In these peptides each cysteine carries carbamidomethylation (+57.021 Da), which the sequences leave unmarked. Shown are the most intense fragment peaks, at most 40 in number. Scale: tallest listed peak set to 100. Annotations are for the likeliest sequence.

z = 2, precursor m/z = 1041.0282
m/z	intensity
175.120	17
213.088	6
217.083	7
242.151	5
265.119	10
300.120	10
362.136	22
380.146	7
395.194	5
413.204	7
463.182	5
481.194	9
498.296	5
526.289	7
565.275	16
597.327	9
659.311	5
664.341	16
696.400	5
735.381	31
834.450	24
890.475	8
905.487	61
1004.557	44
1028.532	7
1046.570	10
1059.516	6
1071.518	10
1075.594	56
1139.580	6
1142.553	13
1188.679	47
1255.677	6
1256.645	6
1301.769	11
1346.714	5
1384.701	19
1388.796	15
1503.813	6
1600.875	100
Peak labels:
175.120	y1 +R
565.275	y4 +FNE
664.341	y5 +V
735.381	y6 +A
834.450	y7 +V
905.487	y8 +A
1004.557	y9 +V
1075.594	y10 +A
1188.679	y11 +L
1301.769	y12 +L
1388.796	y13 +S
1503.813	y14 +D
1600.875	y15 +P
217.083	b2 +DT
380.146	b3 +Y
481.194	b4 +T
362.136	b3-H2O
463.182	b4-H2O
213.088	internal-PD
242.151	internal-AVA
265.119	internal-TY
300.120	internal-PDS
413.204	internal-PDSL
526.289	internal-PDSLL
597.327	internal-PDSLLA
Possible sequences:
- DTYTPDSLLAVAVAVFNER (0.99)
Error: -2.8 ppm
Matched intensity: 83%
Protein match: HTH-type transcriptional repressor KstR2 (kstR6, A0ABY3Z3M8)
Location: 7-25
Taxon: Streptomyces rimosus
Precursor neutral mass: 2080.042 Da
Residues whose order the peaks leave open: D1-T2, F16-E18

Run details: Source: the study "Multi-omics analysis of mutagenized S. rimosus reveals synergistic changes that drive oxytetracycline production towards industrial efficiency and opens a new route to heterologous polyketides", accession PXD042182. Sampled organism(s): Streptomyces rimosus subsp. rimosus. The sample: material: cells. Proteins were subjected to digestion with trypsin. The experiment used Q Exactive HF as its mass spectrometer. Processing: isotope clusters collapsed and converted to charge 1; other peaks left as measured.